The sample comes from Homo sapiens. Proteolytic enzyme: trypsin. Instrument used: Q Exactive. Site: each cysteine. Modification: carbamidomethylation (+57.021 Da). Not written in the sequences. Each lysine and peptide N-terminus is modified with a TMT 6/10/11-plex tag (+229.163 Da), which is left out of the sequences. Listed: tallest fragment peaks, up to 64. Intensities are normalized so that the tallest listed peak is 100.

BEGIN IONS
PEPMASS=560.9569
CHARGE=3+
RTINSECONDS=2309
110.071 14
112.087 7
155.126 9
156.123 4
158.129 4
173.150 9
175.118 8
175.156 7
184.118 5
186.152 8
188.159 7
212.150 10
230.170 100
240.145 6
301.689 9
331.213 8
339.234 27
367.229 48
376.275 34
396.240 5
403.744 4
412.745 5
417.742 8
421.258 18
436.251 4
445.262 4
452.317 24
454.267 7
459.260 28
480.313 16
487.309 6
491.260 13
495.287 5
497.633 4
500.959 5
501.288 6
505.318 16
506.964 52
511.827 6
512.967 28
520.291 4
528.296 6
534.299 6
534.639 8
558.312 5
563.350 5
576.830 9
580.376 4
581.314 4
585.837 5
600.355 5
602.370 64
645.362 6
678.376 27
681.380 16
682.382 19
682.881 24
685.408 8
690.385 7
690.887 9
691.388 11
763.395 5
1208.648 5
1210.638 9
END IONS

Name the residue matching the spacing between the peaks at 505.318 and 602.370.
The residue matching the gap of 97.052 is proline (P), residue mass 97.053.

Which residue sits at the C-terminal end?
The residue is lysine (K).

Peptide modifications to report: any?
Yes. On the peptide: oxidation on M3 and phosphorylation on T6.

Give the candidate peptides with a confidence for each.
#1 HIM[+15.9949]DRT[+79.9663]PEK	secure, 99%

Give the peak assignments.
imm. H (110.071), imm. R-NH3 (112.087), b1(2+) (184.118), cleaved tag (230.170), y3(2+) (301.689), a1 (339.234), b1 (367.229), y1 (376.275), y5-H3PO4(2+) (421.258), a2 (452.317), b2 (480.313), y2-H2O (487.309), b6-H3PO4(2+) (491.260), y2 (505.318), parent-H3PO4(3+) (528.296), b3-CH4SO (563.350), y3 (602.370), b4-CH4SO (678.376), y4-H3PO4 (685.408)